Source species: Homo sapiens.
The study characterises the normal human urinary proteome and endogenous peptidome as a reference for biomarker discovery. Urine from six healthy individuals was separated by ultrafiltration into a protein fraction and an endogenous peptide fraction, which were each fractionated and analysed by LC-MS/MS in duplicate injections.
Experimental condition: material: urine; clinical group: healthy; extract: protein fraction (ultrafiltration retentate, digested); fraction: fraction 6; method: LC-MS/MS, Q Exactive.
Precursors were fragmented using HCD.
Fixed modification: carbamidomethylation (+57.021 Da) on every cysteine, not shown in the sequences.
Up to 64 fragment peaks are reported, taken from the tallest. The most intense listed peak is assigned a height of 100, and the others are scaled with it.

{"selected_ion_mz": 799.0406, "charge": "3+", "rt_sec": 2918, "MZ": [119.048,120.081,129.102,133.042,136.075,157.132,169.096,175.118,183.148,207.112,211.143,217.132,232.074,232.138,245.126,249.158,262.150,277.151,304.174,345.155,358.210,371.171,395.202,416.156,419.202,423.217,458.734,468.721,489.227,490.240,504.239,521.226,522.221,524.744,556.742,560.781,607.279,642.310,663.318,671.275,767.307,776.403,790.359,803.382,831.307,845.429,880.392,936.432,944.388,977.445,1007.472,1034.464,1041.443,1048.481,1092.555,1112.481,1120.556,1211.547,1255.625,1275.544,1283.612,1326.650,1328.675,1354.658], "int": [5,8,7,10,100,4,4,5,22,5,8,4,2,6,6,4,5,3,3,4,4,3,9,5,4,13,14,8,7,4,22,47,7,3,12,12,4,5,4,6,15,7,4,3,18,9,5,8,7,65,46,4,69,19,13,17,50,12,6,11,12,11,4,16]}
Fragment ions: Imm-F (120.081); Imm-C(cam) (133.042); Imm-Y (136.075); int. AP (169.096); y1 (175.118); int. PI-CO (183.148); int. PI (211.143); int. PF-CO (217.132); int. CA (232.074); y2 (232.138); int. PF (245.126); int. LY-CO (249.158); int. LY (277.151); int. FR (304.174); int. LCA (345.155); int. PFL (358.210); int. PIC (371.171); y3 (395.202); y6++ (416.156); b3 (419.202); b7++ (468.721); y8-CH4SO++ (489.227); b8++ (504.239); y8++ (521.226); y9-CH4SO++ (524.744); y9++ (556.742); b9++ (560.781); y5-CH4SO (607.279); b10++ (642.310); b5 (663.318); y5 (671.275); y6-CH4SO (767.307); b6 (776.403); y6 (831.307); y7-CH4SO (880.392); b7 (936.432); y7 (944.388); y8-CH4SO (977.445); b8 (1007.472); y8 (1041.443); y9-CH4SO (1048.481); a9 (1092.555); y9 (1112.481); b9 (1120.556); y10-CH4SO (1211.547); a10 (1255.625); y10 (1275.544); b10 (1283.612); a11 (1326.650); b11 (1354.658)
Proposed sequence: DFRPFLCALYAPICM[+15.9949]EYGR
Probability correct: 0.99
Modifications: oxidation on M15; Error: +1.7 ppm; Matched intensity: 90%; Precursor neutral mass: 2394.100 Da